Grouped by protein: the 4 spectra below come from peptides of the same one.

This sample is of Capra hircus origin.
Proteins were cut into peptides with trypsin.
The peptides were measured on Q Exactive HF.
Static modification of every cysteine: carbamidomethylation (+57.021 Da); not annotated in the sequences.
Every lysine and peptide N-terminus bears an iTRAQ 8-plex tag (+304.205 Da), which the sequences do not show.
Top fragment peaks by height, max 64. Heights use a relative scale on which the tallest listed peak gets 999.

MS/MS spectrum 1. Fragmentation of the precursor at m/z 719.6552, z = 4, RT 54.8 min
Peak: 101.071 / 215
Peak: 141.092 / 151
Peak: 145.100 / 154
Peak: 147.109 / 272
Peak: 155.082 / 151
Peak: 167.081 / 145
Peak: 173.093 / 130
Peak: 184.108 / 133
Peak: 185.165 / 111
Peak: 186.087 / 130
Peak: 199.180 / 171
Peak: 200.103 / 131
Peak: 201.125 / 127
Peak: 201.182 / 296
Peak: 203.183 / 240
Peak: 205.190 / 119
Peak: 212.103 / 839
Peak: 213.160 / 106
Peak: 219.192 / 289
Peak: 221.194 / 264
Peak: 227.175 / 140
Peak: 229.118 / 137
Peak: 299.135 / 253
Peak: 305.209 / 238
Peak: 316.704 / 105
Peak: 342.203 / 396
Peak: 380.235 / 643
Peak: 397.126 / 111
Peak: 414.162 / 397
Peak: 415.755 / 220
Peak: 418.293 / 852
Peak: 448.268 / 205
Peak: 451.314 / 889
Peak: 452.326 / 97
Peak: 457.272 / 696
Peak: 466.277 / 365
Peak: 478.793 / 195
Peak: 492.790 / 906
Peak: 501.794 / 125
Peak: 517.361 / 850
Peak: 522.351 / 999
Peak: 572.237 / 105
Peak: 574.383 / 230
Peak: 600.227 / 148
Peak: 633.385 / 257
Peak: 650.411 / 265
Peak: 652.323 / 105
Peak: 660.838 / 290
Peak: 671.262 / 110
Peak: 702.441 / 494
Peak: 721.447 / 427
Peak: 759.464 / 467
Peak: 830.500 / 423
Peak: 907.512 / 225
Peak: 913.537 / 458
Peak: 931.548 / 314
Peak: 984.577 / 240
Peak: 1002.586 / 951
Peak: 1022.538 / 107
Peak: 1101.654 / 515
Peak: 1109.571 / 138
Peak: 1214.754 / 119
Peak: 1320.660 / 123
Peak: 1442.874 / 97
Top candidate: LVGQGATAVLLDLPNSDGEAQAK (0.99)
Fragment annotation: y2+ at 522.35; b8+ at 1002.59; y1+ at 451.31; b1+ at 418.29; b2+ at 517.36; int PN at 212.10; b9+ at 1101.65; b4+ at 702.44; b5+ at 759.46; b7-H2O+ at 913.54; y4+ at 721.45; b6+ at 830.50; int PNSD at 414.16; int LLD at 342.20; b7+ at 931.55; y10++ at 660.84; y3+ at 650.41; y3-NH3+ at 633.39; int PNS at 299.14; b8-H2O+ at 984.58; whole tag at 305.21; b3+ at 574.38; y6+ at 907.51; immonium Q at 101.07; int LL-CO at 199.18; int AT-H2O at 155.08; int PNSDGE at 600.23; int LL at 227.18; y8+ at 1109.57; int LD at 229.12; int PN-CO at 184.11; int AQ at 200.10; int GQ at 186.09; int AT at 173.09; int LD-CO at 201.13; y10+ at 1320.66; int VL-CO at 185.17; y7+ at 1022.54; int VL at 213.16; y10-NH3++ at 652.32

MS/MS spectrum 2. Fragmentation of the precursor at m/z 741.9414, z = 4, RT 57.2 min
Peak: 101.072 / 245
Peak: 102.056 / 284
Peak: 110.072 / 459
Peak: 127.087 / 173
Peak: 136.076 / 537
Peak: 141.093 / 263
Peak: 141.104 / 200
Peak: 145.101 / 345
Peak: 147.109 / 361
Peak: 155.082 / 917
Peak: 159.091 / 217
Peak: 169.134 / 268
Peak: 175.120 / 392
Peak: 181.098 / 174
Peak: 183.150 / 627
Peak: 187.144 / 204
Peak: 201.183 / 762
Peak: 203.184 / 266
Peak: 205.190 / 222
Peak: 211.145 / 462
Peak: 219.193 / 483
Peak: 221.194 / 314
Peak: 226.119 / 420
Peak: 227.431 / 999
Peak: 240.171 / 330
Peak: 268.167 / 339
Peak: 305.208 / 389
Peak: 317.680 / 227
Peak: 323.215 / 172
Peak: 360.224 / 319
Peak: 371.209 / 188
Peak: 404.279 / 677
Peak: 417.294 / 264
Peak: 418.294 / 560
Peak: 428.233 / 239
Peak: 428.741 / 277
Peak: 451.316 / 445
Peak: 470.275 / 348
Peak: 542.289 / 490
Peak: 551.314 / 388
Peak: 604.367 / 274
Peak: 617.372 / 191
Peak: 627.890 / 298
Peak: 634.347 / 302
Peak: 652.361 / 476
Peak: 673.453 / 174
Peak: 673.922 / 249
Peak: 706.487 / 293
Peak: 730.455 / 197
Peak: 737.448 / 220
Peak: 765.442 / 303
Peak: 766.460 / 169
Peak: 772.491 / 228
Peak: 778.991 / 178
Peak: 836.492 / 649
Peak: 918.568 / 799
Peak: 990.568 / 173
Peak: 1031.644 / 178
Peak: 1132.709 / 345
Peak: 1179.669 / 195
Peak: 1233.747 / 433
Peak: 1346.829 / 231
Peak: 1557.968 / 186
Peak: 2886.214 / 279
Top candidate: VM(ox)TIAPGLFGTPLLTTLPDKVR (0.99)
Fragment annotation: y5+ at 918.57; b1+ at 404.28; b5+ at 836.49; b3+ at 652.36; y8+ at 1233.75; int APG at 226.12; y1+ at 175.12; b2+ at 551.31; y7+ at 1132.71; int PGL at 268.17; b4+ at 765.44; b3-H2O+ at 634.35; y3+ at 706.49; y20++++ at 604.37; y9++ at 673.92; y9+ at 1346.83; b5-CH4SO+ at 772.49; precursor-H2O++++ at 737.45; y10++ at 730.46; y8++ at 617.37; y11++ at 778.99; y6+ at 1031.64; b7+ at 990.57

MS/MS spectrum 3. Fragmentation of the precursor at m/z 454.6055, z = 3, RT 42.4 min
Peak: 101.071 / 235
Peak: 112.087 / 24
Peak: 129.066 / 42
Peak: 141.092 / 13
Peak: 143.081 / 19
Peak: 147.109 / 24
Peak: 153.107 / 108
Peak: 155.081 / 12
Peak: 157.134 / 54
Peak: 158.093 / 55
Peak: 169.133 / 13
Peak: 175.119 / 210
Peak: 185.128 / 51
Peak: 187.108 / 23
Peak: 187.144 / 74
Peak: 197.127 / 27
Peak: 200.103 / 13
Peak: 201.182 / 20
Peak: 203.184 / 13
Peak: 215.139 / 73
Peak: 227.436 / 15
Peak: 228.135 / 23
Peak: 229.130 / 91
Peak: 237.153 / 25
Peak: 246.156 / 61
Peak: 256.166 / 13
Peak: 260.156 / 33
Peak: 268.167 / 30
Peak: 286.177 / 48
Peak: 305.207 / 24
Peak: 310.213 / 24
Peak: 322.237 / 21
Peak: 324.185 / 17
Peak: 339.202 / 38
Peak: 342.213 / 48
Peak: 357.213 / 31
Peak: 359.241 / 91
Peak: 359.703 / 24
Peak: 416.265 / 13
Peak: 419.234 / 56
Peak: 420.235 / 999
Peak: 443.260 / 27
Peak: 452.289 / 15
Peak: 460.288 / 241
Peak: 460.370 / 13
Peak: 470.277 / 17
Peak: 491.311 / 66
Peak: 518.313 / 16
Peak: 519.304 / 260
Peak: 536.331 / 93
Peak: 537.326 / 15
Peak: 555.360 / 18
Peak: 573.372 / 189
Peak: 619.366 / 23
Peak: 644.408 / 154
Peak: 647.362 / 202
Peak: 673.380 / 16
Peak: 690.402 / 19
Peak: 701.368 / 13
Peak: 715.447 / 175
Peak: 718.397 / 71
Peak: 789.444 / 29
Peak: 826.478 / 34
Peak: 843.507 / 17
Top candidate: DVQAALTLAR (0.99)
Fragment annotation: b1+ at 420.24; b2+ at 519.30; y4+ at 460.29; immonium Q at 101.07; y1+ at 175.12; b3+ at 647.36; y5+ at 573.37; y7+ at 715.45; y6+ at 644.41; y3+ at 359.24; y2-NH3+ at 229.13; int LT-CO at 187.14; int LT at 215.14; b4+ at 718.40; a2+ at 491.31; y2+ at 246.16; y1-NH3+ at 158.09; int AL-CO at 157.13; int AL at 185.13; y3-NH3+ at 342.21; int ALT at 286.18; y8-NH3+ at 826.48; int AALT at 357.21; int ALT-H2O at 268.17; b5+ at 789.44; y4-NH3+ at 443.26; int LT-H2O at 197.13; immonium R-NH3 at 112.09; a3+ at 619.37; int VQ at 228.14; int AA at 143.08; y5-H2O+ at 555.36; y8+ at 843.51; int QA at 200.10; int AAL at 256.17

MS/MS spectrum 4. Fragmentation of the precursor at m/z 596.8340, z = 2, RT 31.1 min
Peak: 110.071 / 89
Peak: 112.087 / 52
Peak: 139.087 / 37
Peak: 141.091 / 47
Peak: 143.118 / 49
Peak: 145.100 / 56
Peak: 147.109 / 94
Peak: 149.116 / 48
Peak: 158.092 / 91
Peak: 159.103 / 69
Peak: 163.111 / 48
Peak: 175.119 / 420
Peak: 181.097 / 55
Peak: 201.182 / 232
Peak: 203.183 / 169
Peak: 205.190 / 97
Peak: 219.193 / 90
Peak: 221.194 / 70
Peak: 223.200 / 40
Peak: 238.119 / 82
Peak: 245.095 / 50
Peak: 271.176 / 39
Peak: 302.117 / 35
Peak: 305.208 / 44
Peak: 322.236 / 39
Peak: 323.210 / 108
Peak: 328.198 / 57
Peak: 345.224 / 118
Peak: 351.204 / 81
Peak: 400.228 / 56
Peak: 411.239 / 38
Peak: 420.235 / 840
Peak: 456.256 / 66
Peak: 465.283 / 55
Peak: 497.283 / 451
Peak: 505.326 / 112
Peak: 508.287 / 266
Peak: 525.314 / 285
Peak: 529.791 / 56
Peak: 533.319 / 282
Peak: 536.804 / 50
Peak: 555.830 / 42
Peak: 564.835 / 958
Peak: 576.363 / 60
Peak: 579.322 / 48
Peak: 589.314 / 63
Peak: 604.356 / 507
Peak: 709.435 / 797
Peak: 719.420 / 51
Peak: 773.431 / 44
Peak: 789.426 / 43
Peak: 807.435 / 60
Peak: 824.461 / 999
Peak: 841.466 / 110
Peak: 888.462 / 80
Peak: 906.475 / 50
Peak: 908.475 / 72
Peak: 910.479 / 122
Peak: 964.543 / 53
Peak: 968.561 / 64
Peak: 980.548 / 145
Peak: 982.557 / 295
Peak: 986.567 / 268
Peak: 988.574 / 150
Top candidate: DLAPM(ox)GIR (0.98)
Fragment annotation: precursor-CH4SO++ at 564.84; b1+ at 420.24; y7-CH4SO+ at 709.44; b3+ at 604.36; y1+ at 175.12; y5-CH4SO+ at 525.31; b2+ at 533.32; y3+ at 345.22; a2+ at 505.33; b6-CH4SO+ at 841.47; y1-NH3+ at 158.09; y4-NH3++ at 238.12; y5+ at 589.31; a3+ at 576.36; y3-NH3+ at 328.20; immonium R-NH3 at 112.09; y7+ at 773.43; y2-NH3+ at 271.18; int PM(ox)G at 302.12

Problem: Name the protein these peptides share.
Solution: 3-hydroxyacyl-CoA dehydrogenase type-2 (HSD17B10, A0A452F0G2).

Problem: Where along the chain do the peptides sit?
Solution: LVGQGATAVLLDLPNSDGEAQAK (30-52), DVQAALTLAR (70-79), DLAPMGIR (185-192), VMTIAPGLFGTPLLTTLPDKVR (193-214).

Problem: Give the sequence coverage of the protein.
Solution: In residues: 63 of 261, or 24%.